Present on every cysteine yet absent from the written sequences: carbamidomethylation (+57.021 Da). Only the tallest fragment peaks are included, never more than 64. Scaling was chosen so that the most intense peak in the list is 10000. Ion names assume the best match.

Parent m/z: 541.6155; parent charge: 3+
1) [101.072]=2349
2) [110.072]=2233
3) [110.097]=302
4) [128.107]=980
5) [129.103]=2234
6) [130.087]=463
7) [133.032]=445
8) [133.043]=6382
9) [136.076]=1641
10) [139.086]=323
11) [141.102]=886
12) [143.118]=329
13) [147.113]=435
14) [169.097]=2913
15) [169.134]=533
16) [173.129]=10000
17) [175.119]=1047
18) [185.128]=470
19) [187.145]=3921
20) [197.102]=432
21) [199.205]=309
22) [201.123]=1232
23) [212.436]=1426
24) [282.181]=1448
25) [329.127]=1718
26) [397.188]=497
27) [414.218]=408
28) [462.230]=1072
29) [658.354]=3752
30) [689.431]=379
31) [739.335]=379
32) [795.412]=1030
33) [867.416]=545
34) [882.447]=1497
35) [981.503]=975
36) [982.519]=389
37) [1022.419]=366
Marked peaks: {"110.072": "H immonium", "133.043": "C(cam) immonium", "141.102": "int. PA-CO", "169.097": "int. PA", "173.129": "a2", "175.119": "y1", "185.128": "int. AI", "201.123": "b2", "282.181": "int. PAI", "329.127": "int. CPA", "462.230": "y4", "658.354": "y6", "795.412": "y7", "882.447": "y8", "981.503": "y9"}
Candidates, best first: {"TVCPAIVSHPVTGER": "99%"}
Formula: C69H115N21O22S
Precursor error: +0.0 ppm
Backbone bonds with an ion: 7 of 14
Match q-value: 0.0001
Residues the ladder does not order: T1-V2, C3-I6, P10-V11, T12-E14

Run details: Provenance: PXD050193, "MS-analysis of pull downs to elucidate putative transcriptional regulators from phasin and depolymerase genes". Material from Cupriavidus necator H16 was analysed. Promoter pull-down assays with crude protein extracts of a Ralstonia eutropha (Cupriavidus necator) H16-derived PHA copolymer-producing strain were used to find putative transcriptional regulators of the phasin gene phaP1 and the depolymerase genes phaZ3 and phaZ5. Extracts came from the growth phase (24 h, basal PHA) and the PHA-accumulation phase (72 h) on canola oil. Conditions of this sample: strain: Re2058/pCB113 (derived from H16); material: promoter pull-down eluate from crude protein extract; medium: mineral salts medium with canola oil and urea; treatment: promoter DNA pull-down. Proteins were cut into peptides with trypsin. Measured on Q Exactive HF. The peak lists were processed by MaxQuant, which moves fragments of known charge to their 1+ m/z.